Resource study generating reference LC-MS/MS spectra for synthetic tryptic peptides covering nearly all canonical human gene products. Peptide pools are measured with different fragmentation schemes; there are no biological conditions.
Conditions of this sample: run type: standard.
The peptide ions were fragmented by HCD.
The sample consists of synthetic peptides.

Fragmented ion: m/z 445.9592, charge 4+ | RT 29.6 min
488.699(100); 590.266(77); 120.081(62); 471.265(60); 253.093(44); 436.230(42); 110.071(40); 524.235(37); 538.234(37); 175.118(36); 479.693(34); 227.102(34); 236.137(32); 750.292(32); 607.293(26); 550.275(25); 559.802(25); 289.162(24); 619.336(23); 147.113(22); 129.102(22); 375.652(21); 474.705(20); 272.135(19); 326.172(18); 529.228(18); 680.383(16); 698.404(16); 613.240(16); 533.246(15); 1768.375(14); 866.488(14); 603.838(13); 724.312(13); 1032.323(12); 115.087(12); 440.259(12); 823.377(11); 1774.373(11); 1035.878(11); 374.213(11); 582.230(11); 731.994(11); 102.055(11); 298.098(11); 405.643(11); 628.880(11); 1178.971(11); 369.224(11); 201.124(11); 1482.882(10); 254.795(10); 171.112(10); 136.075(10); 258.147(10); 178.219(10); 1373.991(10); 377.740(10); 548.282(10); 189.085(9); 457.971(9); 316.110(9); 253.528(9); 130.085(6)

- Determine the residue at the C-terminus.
  The residue is arginine (R).

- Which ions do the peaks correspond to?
    488.699 b8++
  590.266 y5-NH3+
  120.081 Imm-F
  253.093 b2+
  436.230 y3+
  110.071 Imm-H
  538.234 b9++
  175.118 y1+
  479.693 b8-H2O++
  227.102 int. PE
  750.292 b6+
  607.293 y5+
  550.275 y4+
  289.162 y2+
  375.652 b6++
  272.135 y2-NH3+
  326.172 int. PEV
  529.228 b9-H2O++
  613.240 b5+
  533.246 y4-NH3+
  102.055 Imm-E

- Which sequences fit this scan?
  DHTC[+57.0215]VHPEVVGNFNR
ID confidence: 0.99

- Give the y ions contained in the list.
  y1, y2, y3, y4 and y5.

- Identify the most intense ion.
  The peak at m/z 488.699 is the ion b8++, which here means the first 8 residues (DHTCVHPE), charge 2+.